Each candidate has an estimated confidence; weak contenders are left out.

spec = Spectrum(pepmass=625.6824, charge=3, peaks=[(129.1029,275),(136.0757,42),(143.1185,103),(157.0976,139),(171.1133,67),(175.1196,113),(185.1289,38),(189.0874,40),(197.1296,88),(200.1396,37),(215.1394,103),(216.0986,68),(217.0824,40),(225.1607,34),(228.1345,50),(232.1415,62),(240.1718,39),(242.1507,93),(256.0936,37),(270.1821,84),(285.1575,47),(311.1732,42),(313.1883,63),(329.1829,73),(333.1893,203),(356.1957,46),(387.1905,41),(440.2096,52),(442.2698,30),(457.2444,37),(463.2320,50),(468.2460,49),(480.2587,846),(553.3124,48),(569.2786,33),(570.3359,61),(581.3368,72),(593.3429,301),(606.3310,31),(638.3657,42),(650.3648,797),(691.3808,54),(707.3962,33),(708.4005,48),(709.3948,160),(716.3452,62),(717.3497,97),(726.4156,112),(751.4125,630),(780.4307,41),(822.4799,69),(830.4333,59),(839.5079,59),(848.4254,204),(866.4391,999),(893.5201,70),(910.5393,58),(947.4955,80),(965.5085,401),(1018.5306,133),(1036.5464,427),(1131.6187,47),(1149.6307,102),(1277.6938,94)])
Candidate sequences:
* GVLTNLGAIAVDTGIFTGR | very high
Elemental formula: C83H139N23O26
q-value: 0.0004
Precursor neutral mass: 1874.025 Da
Ion assignments:
175.12 y1
232.14 y2
333.19 y3
480.26 y4
593.34 y5
650.36 y6
751.41 y7
866.44 y8
965.51 y9
1036.55 y10
1149.63 y11
1277.69 y13
157.10 b2
270.18 b3
726.42 b8
839.51 b9
910.54 b10
463.23 y4-NH3
848.43 y8-H2O
947.50 y9-H2O
1018.53 y10-H2O
1131.62 y11-H2O
468.25 b5-NH3
581.34 b6-NH3
708.40 b8-H2O
709.39 b8-NH3
822.48 b9-NH3
893.52 b10-NH3
129.10 a2
143.12 int(LG-CO)
171.11 int(LG)
185.13 int(AI)
189.09 int(DT-CO)
197.13 int(LT-H2O)
200.14 int(NL-CO)
215.14 int(LT)
216.10 int(TN)
217.08 int(DT)
228.13 int(NL)
242.15 int(LGA)
285.16 int(NLG)
311.17 int(LTN-H2O)
313.19 int(GAIA)
329.18 int(LTN)
356.20 int(NLGA)
387.19 int(AVDT)
442.27 int(LTNL)

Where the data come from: The material is from Enterobacter cloacae. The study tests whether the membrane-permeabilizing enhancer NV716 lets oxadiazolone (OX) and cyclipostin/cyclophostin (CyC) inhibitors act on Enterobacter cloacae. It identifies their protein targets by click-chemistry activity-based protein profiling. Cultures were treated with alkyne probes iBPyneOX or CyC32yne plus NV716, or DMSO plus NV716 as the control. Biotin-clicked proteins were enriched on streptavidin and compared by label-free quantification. The sample was digested using trypsin. Acquisition instrument: Q Exactive Plus. The peak lists were processed by MaxQuant, which moves fragments of known charge to their 1+ m/z.